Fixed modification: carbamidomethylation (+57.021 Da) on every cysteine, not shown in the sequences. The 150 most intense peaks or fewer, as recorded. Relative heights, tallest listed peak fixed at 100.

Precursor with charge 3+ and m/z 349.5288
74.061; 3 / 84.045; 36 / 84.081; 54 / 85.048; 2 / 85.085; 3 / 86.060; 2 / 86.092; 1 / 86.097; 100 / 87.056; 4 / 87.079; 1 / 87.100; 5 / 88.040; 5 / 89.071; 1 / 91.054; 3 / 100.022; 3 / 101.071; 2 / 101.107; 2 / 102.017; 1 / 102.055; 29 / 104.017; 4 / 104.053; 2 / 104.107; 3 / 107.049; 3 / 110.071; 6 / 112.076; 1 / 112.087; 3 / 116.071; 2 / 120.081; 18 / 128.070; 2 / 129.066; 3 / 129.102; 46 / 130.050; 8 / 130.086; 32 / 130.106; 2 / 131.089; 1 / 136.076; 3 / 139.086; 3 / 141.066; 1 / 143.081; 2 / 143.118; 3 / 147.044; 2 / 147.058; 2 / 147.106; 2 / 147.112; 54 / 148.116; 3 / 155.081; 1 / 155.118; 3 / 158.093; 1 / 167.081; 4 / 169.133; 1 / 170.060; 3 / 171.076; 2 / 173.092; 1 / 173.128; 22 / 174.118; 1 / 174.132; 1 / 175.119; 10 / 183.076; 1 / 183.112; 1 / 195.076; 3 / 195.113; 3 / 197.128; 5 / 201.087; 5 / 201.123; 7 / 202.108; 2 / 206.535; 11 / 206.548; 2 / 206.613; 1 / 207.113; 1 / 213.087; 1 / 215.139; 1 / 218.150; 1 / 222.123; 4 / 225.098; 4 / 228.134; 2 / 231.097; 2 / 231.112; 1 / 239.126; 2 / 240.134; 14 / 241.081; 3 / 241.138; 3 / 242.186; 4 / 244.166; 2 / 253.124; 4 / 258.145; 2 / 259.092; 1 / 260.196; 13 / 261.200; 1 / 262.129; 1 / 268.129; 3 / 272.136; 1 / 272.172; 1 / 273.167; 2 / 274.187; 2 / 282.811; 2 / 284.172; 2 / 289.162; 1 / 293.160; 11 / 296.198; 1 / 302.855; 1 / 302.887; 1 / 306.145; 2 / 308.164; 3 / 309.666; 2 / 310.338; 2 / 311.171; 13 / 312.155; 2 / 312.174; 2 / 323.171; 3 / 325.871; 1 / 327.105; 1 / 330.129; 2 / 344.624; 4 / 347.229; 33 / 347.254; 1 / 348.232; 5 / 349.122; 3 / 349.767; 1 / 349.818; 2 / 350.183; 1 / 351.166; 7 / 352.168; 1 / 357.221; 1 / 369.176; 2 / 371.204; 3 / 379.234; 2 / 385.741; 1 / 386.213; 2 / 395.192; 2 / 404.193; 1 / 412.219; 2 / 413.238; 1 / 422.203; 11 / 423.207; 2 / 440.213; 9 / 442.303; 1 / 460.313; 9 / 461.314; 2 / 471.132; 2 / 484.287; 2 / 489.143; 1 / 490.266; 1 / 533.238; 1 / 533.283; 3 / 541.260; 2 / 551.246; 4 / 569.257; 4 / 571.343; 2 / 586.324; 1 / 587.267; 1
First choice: EKAEELSLK
Certainty: very strong
Could also be: -
Molecular formula: C45H79N11O17
Calculated monoisotopic mass: 1045.5655 Da
Mass error: -0.9 ppm
Neutral mass: 1045.565 Da
Residues the ladder does not order: E1-K2, A3-E5
Marked peaks: y1^2+ at 74.06 | immonium E-18 at 84.05 | immonium K-17 at 84.08 | immonium E-18 iso1 at 85.05 | immonium K-17 iso1 at 85.09 | immonium L/I at 86.10 | immonium L/I iso1 at 87.10 | immonium K at 101.11 | a1 at 102.06 | y1-18 at 129.10 | y1-17 at 130.09 | y1-18 iso1 at 130.11 | y1-17 iso1 at 131.09 | y1 at 147.11 | y1 iso1 at 148.12 | int AE-28 at 173.09 | int LS-28 at 173.13 | y3^2+ at 174.12 | int LS-28 iso1 at 174.13 | int AE-18 at 183.08 | int LS-18 at 183.11 | int AE at 201.09 | int LS at 201.12 | int EE-28 at 231.10 | b2-18 at 240.13 | int EE-18 at 241.08 | b2-18 iso1 at 241.14 | y2-18 at 242.19 | b2 at 258.15 | int EE at 259.09 | y2 at 260.20 | y2 iso1 at 261.20 | b3-18 at 311.17 | b3-17 at 312.16 | b3-18 iso1 at 312.17 | int AEE at 330.13 | y3 at 347.23 | y3 iso1 at 348.23 | y7-18^2+ at 386.21 | b4-18 at 440.21 | y4-18 at 442.30 | y4 at 460.31 | y4 iso1 at 461.31 | b5-18 at 569.26 | y5-18 at 571.34 | b5 at 587.27

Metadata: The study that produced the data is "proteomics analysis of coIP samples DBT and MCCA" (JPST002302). Sample species: Mus musculus. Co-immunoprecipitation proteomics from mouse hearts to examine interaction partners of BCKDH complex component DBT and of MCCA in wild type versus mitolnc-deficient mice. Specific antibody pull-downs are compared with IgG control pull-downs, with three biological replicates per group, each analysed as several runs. Sample conditions: genotype: wild type; treatment: IgG control pull-down. Protease used: trypsin. MS instrument: Q Exactive | fragmentation: HCD.